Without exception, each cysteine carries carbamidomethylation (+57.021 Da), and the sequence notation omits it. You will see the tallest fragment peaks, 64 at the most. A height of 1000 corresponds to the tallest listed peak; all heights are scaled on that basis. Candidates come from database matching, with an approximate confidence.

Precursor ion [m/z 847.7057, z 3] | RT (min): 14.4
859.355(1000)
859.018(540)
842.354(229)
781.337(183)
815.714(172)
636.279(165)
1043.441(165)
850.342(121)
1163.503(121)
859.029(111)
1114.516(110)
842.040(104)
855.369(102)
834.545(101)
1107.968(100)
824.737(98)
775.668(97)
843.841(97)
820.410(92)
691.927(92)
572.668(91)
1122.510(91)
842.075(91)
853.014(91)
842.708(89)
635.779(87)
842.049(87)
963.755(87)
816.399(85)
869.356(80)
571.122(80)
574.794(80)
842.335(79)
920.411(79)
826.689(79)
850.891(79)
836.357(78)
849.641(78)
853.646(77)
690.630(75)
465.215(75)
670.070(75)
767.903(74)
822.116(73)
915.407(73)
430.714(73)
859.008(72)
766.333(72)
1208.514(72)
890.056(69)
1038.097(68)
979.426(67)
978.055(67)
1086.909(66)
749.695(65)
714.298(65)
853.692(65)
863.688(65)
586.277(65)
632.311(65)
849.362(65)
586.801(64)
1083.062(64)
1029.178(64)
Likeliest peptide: AQQQEEQGS(ph)VNDVKEEEKEEK
Posterior probability: 90%
Monoisotopic mass: 2540.0916 Da
Error: +1.5 ppm
Intensity explained: 13%
Bonds covered: 5 of 20
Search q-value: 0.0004
Protein match: Ribosomal biogenesis protein LAS1L (LAS1L, Q9Y4W2)
Location: 552-572
Precursor neutral mass: 2540.095 Da
Fragment assignments: y7 = 920.411, y17^2 = 1043.441, y19^3 = 781.337, b6 = 714.298, b7 = 842.354, y19-H3PO4^2 = 1122.510, precursor-NH3^3 = 842.040

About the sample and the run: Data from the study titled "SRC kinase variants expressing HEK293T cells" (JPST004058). Source species: Homo sapiens. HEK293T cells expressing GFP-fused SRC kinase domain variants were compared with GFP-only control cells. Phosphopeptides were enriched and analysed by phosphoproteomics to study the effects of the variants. The sample: strain: HEK293T; material: cell lysate; extract: TiO2 phosphopeptide enrichment; genotype: GFP only (control). The protease used was trypsin.